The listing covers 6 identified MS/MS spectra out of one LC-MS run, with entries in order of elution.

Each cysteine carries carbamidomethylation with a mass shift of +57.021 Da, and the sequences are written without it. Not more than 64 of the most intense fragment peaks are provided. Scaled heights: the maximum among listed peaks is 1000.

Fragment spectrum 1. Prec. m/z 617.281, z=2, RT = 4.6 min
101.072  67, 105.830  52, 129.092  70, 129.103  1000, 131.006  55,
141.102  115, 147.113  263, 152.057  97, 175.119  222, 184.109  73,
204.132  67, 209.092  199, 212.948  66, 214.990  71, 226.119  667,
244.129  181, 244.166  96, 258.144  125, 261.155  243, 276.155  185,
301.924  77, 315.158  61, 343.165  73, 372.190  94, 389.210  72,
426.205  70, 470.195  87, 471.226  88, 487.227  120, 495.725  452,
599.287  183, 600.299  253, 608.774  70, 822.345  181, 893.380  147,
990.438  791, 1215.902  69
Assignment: DKPASENSEEK
Confidence: confident
Chemical formula: C49H80N14O23
Observed mass: 1232.547 Da
Fragment annotation:
129.103	y1-18
990.438	y9
226.119	b2-18
495.725	y9^2
147.113	y1
276.155	y2
244.129	b2
822.345	y7
893.380	y8
258.144	y2-18
608.774	precursor-17^2

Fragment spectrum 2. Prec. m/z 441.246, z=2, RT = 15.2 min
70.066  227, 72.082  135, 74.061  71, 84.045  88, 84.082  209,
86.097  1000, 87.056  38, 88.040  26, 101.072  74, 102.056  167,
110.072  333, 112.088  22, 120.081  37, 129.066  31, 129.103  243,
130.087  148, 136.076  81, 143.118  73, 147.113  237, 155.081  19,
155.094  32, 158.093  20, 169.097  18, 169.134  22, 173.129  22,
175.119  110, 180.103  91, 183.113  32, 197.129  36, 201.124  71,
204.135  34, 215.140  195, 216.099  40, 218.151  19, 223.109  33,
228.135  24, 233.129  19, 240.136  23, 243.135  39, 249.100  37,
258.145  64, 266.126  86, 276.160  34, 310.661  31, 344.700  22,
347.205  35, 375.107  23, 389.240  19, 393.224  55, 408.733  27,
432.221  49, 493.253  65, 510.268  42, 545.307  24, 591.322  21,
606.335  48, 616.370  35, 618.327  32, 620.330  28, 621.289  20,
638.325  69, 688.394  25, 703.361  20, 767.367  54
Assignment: HQINIEK
Confidence: fairly confident
Chemical formula: C38H64N12O12
Observed mass: 880.477 Da
Fragment annotation:
86.097	imm(L/I)
110.072	imm(H)
129.103	y1-18
147.113	y1
84.082	imm(K-17)
215.140	int(IE-28)
102.056	imm(E)
130.087	y1-17
84.045	imm(E-18)
266.126	b2
101.072	imm(Q)
493.253	b4
258.145	y2-18
606.335	b5
243.135	int(IE)
87.056	imm(N)
249.100	b2-17
616.370	y5
276.160	y2
228.135	int(IN)
389.240	y3

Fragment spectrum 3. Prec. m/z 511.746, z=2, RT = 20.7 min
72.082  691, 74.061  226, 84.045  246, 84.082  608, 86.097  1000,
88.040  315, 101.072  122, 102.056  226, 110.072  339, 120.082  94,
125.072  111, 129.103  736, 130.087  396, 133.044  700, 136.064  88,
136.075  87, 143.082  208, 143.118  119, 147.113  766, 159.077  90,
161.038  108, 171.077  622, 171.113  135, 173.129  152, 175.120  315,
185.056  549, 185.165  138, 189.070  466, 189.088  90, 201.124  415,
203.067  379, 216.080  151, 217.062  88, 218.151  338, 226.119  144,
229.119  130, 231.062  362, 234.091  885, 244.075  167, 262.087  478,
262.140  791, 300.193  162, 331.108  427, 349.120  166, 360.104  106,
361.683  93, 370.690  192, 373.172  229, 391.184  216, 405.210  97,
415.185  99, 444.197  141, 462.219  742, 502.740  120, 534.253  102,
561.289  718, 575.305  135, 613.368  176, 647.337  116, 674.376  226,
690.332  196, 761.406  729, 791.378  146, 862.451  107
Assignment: VEM(ox)LETER
Confidence: fairly confident
Chemical formula: C41H71N11O17S
Observed mass: 1021.477 Da
Fragment annotation:
86.097	imm(L/I)
72.082	imm(V)
201.124	a2
175.120	y1
84.045	imm(E-18)
102.056	imm(E)
74.061	imm(T)
229.119	b2
502.740	precursor-18^2
647.337	y5
534.253	y4
405.210	y3

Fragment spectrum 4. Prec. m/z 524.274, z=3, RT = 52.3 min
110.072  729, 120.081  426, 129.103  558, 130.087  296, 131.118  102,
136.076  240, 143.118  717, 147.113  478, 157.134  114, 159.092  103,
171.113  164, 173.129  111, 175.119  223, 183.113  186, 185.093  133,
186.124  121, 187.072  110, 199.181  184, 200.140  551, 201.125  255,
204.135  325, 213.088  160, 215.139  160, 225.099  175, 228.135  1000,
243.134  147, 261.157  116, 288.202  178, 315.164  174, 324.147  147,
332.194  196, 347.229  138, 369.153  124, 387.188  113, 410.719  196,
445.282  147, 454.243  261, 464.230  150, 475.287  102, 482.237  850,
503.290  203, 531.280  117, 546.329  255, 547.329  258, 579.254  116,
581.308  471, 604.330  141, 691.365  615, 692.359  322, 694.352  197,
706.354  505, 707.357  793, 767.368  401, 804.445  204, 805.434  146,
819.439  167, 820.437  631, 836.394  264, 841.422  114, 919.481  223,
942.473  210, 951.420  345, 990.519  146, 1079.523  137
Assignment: HSSGIVADLSEQSLK
Confidence: confident
Chemical formula: C66H111N19O25
Observed mass: 1569.800 Da
Fragment annotation:
482.237	b5
110.072	imm(H)
691.365	y6
129.103	y1-18
147.113	y1
581.308	b6
767.368	b8
130.087	y1-17
454.243	a5
919.481	y8
804.445	y7
225.099	b2
464.230	b5-18
990.519	y9
604.330	y5
347.229	y3
369.153	b4
387.188	int(ADLS)
475.287	y4
Probable second peptide in the scan: GGLLCTLQGK/2 at m/z 523.79, with y2 204.135, b3 228.135, y3 332.194, y5 546.329, y6 706.354, y7 819.439

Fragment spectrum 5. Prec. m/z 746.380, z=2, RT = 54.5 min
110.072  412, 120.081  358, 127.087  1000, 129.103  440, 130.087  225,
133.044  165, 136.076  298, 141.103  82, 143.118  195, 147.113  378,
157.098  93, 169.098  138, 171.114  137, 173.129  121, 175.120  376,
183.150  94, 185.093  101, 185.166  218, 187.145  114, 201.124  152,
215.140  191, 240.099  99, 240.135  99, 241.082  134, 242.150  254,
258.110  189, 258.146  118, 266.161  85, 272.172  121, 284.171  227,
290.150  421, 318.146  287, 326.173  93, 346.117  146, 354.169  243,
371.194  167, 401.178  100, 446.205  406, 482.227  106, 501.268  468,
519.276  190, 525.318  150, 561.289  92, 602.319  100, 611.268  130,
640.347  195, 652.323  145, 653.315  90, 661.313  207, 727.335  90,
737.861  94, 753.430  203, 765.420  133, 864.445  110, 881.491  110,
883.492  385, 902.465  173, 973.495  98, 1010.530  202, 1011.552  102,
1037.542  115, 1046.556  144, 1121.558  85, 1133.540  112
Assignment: (pyro)-QELQEQLDLQHK
Confidence: fairly confident
Chemical formula: C64H102N18O23
Observed mass: 1490.745 Da
Fragment annotation:
129.103	y1-18
110.072	imm(H)
147.113	y1
354.169	b3
284.171	y2
130.087	y1-17
753.430	y6
1010.530	y8
640.347	y5
371.194	int(ELQ)
525.318	y4
241.082	b2
611.268	b5
881.491	y7
482.227	b4
737.861	precursor-17^2
326.173	a3
561.289	y9-17^2
266.161	y2-18
1121.558	y9-17

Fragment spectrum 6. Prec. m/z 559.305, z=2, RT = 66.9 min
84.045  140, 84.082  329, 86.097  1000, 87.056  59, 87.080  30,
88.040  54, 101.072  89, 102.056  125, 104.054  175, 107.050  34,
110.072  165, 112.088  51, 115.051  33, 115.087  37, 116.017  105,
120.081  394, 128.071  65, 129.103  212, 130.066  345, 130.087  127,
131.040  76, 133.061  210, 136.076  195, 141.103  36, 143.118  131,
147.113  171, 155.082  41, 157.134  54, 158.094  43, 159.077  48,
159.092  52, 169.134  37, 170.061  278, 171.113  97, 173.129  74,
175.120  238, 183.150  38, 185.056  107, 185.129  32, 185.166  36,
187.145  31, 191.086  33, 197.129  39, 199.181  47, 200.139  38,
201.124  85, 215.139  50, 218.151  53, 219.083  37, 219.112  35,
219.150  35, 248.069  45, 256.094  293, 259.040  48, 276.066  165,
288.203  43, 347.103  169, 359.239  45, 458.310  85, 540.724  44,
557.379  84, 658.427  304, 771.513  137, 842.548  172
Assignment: DCALTVVALR
Confidence: confident
Chemical formula: C47H84N14O15S
Observed mass: 1116.595 Da
Fragment annotation:
86.097	imm(L/I)
658.427	y6
175.120	y1
842.548	y8
347.103	b3
276.066	b2
771.513	y7
458.310	y4
557.379	y5
88.040	a1
112.088	imm(R-17)
248.069	a2
359.239	y3
288.203	y2
158.094	y1-17

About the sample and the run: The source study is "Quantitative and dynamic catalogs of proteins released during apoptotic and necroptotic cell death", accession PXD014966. The biological material was derived from Homo sapiens. The sample: time: 1 h; method: label-free. Protein digestion was performed with trypsin. Method used for fragmentation: HCD.